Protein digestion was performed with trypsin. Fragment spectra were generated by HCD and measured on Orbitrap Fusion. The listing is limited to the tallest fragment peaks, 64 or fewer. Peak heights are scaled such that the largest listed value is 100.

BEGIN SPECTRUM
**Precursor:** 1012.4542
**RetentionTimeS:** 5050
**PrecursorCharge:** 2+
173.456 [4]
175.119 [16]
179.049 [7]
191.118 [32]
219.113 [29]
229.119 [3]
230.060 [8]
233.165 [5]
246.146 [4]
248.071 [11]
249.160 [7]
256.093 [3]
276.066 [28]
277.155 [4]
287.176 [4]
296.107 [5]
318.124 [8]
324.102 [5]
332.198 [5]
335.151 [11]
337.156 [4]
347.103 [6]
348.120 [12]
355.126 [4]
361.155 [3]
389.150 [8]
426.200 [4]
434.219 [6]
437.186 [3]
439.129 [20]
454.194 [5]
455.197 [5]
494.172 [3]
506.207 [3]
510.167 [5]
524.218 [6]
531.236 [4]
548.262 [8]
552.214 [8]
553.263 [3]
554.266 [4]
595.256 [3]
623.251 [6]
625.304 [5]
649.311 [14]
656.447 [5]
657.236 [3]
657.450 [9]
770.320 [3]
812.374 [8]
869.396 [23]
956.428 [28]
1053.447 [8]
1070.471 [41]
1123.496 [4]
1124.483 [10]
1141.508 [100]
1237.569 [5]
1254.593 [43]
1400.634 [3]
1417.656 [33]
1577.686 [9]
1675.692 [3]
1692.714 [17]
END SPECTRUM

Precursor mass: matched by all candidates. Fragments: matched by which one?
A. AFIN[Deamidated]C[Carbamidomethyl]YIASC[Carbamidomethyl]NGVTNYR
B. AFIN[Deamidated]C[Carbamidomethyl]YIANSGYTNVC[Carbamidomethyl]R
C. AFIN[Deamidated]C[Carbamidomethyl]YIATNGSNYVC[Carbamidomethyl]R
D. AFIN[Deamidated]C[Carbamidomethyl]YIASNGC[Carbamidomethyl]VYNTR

Option B.

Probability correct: 0.99
What each peak is: 175.12 = y1, 191.12 = a2, 219.11 = b2, 229.12 = int. IN[Deamidated], 248.07 = int. N[Deamidated]C[Carbamidomethyl]-CO, 249.16 = int. YI-CO, 276.07 = int. N[Deamidated]C[Carbamidomethyl], 277.16 = int. YI, 296.11 = int. C[Carbamidomethyl]Y-CO, 318.12 = y2-NH3, 324.10 = int. C[Carbamidomethyl]Y, 332.20 = b3, 335.15 = y2, 389.15 = int. IN[Deamidated]C[Carbamidomethyl], 434.22 = y3, 437.19 = int. C[Carbamidomethyl]YI, 439.13 = int. N[Deamidated]C[Carbamidomethyl]Y, 531.24 = y4-NH3, 548.26 = y4, 552.21 = int. IN[Deamidated]C[Carbamidomethyl]Y, 649.31 = y5, 770.32 = b6, 812.37 = y6, 869.40 = y7, 956.43 = y8, 1053.45 = y9-NH3, 1070.47 = y9, 1123.50 = y10-H2O, 1124.48 = y10-NH3, 1141.51 = y10, 1237.57 = y11-NH3, 1254.59 = y11, 1400.63 = y12-NH3, 1417.66 = y12, 1577.69 = y13, 1675.69 = y14-NH3, 1692.71 = y14